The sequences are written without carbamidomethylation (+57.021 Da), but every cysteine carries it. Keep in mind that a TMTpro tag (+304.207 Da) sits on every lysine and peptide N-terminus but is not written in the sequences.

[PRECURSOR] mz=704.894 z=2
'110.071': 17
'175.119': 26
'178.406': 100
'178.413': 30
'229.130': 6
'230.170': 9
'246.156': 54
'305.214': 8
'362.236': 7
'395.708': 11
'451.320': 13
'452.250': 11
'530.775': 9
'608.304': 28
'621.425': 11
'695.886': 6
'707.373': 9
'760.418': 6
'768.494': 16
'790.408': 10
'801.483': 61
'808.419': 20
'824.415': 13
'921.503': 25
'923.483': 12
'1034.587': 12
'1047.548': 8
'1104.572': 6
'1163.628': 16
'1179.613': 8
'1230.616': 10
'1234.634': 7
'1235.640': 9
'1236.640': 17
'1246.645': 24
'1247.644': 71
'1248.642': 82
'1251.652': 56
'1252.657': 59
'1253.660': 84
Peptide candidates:
- GMDVTLLEAR	0.99
Modified residues: only the fixed ones; Elemental formula: C54[13C]7H106N14[15N]2O19S; Theoretical neutral mass: 1407.7716 Da; Bonds covered: 8 of 9; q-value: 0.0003; From protein: Lysine-specific histone demethylase 1A (KDM1A, O60341); Organism: Homo sapiens; Observed mass: 1407.773 Da; Order not fixed by the main ion series: M2-D3
Peak assignments: 175.119 = y1 | 229.130 = y2-NH3 | 246.156 = y2 | 305.214 = whole tag | 362.236 = b1 | 608.304 = b3 | 695.886 = parent-H2O²⁺ | 707.373 = b4 | 790.408 = b5-H2O | 801.483 = y7 | 808.419 = b5 | 921.503 = b6 | 1034.587 = b7 | 1047.548 = y9 | 1163.628 = b8

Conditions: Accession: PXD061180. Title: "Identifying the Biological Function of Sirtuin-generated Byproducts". Source organism: Homo sapiens. HCT116 NP-40 lysates treated 30 min with 1 mM metabolite or water, heated 48-58 °C, soluble fraction pooled, SP3 trypsin/LysC digestion, TMTpro labelling, basic RP fractionation (12 fractions), nanoLC-MS/MS on Orbitrap Fusion Lumos, HCD MS2. Sample details: strain: HCT116; material: cell lysate; extract: soluble fraction after 48-58 °C heat gradient; multiplexed treatments: water control, O-acetyl-ADP-ribose, ADP-ribose, nicotinamide, NAD, AMP (1 mM each). Digestion of the proteins employed trypsin. These are HCD spectra acquired on Orbitrap Fusion Lumos.